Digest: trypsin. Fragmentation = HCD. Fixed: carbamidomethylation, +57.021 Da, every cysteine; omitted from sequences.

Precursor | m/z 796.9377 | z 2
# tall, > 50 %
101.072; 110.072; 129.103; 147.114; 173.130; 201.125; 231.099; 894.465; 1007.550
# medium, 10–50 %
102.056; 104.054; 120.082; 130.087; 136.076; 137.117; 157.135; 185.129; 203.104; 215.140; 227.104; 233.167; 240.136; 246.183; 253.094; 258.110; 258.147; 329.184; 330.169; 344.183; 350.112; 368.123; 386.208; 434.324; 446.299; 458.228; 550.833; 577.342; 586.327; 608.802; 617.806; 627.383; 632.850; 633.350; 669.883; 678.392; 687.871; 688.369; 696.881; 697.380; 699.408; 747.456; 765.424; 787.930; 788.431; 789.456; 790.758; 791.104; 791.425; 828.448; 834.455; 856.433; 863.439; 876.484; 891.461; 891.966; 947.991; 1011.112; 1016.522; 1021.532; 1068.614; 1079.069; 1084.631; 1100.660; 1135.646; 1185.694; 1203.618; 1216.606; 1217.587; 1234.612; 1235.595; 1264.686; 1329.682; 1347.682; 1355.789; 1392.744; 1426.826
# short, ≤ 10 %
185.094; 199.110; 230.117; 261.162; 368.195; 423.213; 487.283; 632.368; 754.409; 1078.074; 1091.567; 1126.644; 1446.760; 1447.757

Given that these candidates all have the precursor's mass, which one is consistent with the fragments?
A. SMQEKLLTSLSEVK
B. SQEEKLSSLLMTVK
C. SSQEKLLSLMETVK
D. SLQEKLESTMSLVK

Option D, SLQEKLESTMSLVK. Matches among the b and y ions: 4 for A, 4 for B, 4 for C and 24 for D.

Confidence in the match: 99%
Assignments: 101.072 (immonium Q), 102.056 (immonium E), 104.054 (immonium M), 129.103 (y(1)-H2O), 130.087 (y(1)-NH3), 147.114 (y(1)), 173.130 (a(2)), 201.125 (b(2)), 230.117 (internal QE-CO), 240.136 (internal EK-H2O), 246.183 (y(2)), 258.110 (internal QE), 258.147 (internal EK), 329.184 (b(3)), 330.169 (internal LES), 368.195 (internal QEK-H2O), 386.208 (internal QEK), 446.299 (y(4)), 458.228 (b(4)), 577.342 (y(5)), 586.327 (b(5)), 608.802 (b(11)-H2O++), 617.806 (b(11)++), 632.850 (y(11)++), 633.350 (y(11)++ M+1), 678.392 (y(6)), 687.871 (y(12)-H2O++), 688.369 (y(12)-NH3++), 696.881 (y(12)++), 697.380 (y(12)++ M+1), 699.408 (b(6)), 765.424 (y(7)), 787.930 (precursor-H2O++), 788.431 (precursor-NH3++), 828.448 (b(7)), 894.465 (y(8)), 1007.550 (y(9)), 1016.522 (b(9)), 1135.646 (y(10)), 1216.606 (b(11)-H2O), 1217.587 (b(11)-NH3), 1234.612 (b(11)), 1264.686 (y(11)), 1329.682 (b(12)-H2O), 1347.682 (b(12)), 1392.744 (y(12)), 1446.760 (b(13)), 1447.757 (b(13) M+1)